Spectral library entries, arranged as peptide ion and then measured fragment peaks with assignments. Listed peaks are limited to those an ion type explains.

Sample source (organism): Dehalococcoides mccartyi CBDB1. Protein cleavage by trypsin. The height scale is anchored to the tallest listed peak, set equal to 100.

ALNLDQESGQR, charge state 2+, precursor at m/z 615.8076
157.134 37 = a2; 175.119 6 = y1; 185.128 10 = b2
200.139 19 = internal-LN-CO; 228.134 17 = internal-LN; 299.171 37 = b3
360.199 7 = y3; 412.258 7 = b4; 447.232 23 = y4
523.748 13 = y9++; 576.272 21 = y5; 607.292 7 = parent-NH3++
687.304 5 = y6-NH3; 704.332 39 = y6; 801.349 6 = y7-H2O
819.361 100 = y7; 932.444 47 = y8; 1029.464 7 = y9-NH3
1046.487 57 = y9
Match probability: 99%

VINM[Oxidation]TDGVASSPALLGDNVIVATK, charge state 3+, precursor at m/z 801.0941
169.097 9 = internal-PA; 248.161 6 = y2; 282.181 9 = internal-PAL
319.198 21 = y3; 327.201 6 = b3; 418.267 14 = y4
531.353 8 = y5; 655.889 20 = y13++; 846.406 19 = b8
859.491 11 = y8; 916.512 100 = y9; 917.435 5 = b9
918.436 6 = b9 M+1; 986.470 5 = b10-H2O; 1029.594 42 = y10
1073.496 15 = b11-H2O; 1091.506 15 = b11; 1142.679 9 = y11
1259.601 18 = b13; 1310.763 9 = y13; 1372.671 6 = b14
Match probability: 99%

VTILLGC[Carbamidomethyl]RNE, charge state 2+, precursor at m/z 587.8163
173.129 13 = a2; 183.113 10 = b2-H2O; 199.180 7 = internal-IL-CO
201.123 16 = b2; 215.139 7 = internal-TI; 227.176 9 = internal-IL
296.197 54 = b3-H2O; 314.208 5 = b3; 328.223 11 = internal-TIL
399.298 6 = a4; 409.282 10 = b4-H2O; 427.292 19 = b4
512.382 7 = a5; 540.377 5 = b5; 578.238 9 = y4
635.258 100 = y5; 731.317 6 = y6-NH3; 748.342 79 = y6
861.424 49 = y7; 974.509 23 = y8; 1075.561 9 = y9
Match probability: 99%

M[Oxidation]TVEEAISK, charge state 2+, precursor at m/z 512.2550
130.086 14 = y1-NH3; 147.113 25 = y1; 221.096 24 = a2
234.145 40 = y2; 249.091 39 = b2; 348.159 17 = b3
418.266 18 = y4; 429.732 13 = y8-H2O++; 480.260 40 = parent-CH4SO++
503.250 72 = parent-H2O++; 547.309 29 = y5; 658.340 19 = y6-H2O
676.352 100 = y6; 775.421 91 = y7; 876.471 30 = y8
Match probability: 99%

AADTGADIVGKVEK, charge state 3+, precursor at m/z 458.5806
129.102 19 = y1-H2O; 130.086 24 = y1-NH3; 143.082 33 = b2
147.113 33 = y1; 189.087 28 = internal-DT-CO; 217.082 19 = internal-DT
244.093 14 = internal-GAD; 258.108 22 = b3; 345.141 22 = internal-ADTG
375.223 13 = y3; 508.293 54 = y10++; 558.817 49 = y11++
560.341 78 = y5; 607.325 26 = y12-H2O++; 616.332 100 = y12++
642.844 13 = y13-H2O++; 651.851 27 = y13++; 659.410 81 = y6
772.494 30 = y7; 887.521 58 = y8; 1015.580 43 = y10
Match probability: 99%